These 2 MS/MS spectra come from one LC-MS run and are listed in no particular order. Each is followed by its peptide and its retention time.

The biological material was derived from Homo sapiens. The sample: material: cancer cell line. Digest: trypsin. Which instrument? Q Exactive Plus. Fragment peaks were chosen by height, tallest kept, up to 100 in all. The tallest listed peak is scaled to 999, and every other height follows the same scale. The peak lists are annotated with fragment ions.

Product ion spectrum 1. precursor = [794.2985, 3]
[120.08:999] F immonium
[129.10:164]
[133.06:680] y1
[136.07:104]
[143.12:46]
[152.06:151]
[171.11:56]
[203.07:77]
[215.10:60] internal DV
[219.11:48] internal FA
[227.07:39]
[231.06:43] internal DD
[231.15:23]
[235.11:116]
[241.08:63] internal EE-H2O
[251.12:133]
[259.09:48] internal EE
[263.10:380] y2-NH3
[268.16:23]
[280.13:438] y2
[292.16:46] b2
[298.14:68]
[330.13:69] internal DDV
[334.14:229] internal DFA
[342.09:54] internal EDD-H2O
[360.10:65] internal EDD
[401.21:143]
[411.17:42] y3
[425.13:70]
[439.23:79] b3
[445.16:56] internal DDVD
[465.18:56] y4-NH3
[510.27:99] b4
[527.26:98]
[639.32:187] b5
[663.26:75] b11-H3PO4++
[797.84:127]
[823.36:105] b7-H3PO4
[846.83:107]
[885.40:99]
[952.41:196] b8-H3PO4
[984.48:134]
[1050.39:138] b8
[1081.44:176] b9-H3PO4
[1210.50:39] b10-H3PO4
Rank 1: KYFAES[+79.9663]DEEEDDVDFAMFN - 99%
Recorded at 69.5 min

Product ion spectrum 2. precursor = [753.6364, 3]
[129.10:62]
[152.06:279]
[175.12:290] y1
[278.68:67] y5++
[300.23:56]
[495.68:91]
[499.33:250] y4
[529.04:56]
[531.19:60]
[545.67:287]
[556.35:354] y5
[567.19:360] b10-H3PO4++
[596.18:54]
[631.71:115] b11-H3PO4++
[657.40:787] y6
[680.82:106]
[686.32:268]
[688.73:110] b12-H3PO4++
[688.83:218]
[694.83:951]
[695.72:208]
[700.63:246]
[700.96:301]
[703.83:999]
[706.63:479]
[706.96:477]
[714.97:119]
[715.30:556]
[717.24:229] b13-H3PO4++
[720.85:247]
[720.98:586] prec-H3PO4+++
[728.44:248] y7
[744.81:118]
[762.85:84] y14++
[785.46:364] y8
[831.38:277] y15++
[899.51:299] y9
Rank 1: AS[+79.9663]DDEHDEHDENGATGPVKR - 99%
Recorded at 21.1 min